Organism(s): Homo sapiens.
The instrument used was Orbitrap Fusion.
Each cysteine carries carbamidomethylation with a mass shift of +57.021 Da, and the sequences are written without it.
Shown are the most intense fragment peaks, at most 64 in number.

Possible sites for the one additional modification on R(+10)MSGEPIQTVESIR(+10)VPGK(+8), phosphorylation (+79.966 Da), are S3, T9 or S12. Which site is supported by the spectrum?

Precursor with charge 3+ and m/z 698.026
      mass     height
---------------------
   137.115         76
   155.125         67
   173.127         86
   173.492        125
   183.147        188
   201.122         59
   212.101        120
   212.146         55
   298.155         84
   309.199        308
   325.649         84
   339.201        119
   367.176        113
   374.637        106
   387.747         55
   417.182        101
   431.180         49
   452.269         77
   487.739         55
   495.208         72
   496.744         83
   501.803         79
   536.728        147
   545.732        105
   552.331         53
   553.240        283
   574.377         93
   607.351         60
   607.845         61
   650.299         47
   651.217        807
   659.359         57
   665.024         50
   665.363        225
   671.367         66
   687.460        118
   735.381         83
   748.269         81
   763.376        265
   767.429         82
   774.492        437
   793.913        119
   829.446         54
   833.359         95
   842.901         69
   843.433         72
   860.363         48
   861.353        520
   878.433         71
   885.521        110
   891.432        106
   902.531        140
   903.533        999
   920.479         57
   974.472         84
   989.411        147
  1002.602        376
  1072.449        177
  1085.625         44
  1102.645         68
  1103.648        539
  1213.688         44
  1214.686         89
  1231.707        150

Fits S3, not T9: b5 at 651.217, b7 at 861.353 and y10 at 1103.648. Modification at S3 explains b5 at 651.217, y8 at 903.533 and y10 at 1103.648; modification at S12 does not. The modified site is S3, giving R(+10)MS(ph)GEPIQTVESIR(+10)VPGK(+8).

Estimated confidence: high, 99%
Peak labels: 137.115 y1-H2O, 155.125 y1, 173.127 TV-CO internal, 201.122 TV internal, 212.146 y2, 298.155 b2, 309.199 y3, 325.649 b6-H3PO4^2, 339.201 PIQ internal, 367.176 b3-H3PO4, 374.637 b6^2, 387.747 y7^2, 431.180 b7^2, 452.269 y8^2, 495.208 b8^2, 496.744 b9-H3PO4^2, 501.803 y9^2, 536.728 b9-H2O^2, 545.732 b9^2, 552.331 y10^2, 553.240 b5-H3PO4, 574.377 y5, 607.351 y11-H2O^2, 607.845 y11-NH3^2, 651.217 b5, 665.363 precursor-H3PO4^3, 687.460 y6, 748.269 b6, 763.376 b7-H3PO4, 774.492 y7, 793.913 b14-H3PO4^2, 833.359 a7, 842.901 b14^2, 861.353 b7, 885.521 y8-H2O, 891.432 b8-H3PO4, 903.533 y8, 920.479 b17-H3PO4^2, 989.411 b8, 1002.602 y9, 1072.449 b9-H2O, 1103.648 y10, 1213.688 y11-H2O, 1214.686 y11-NH3, 1231.707 y11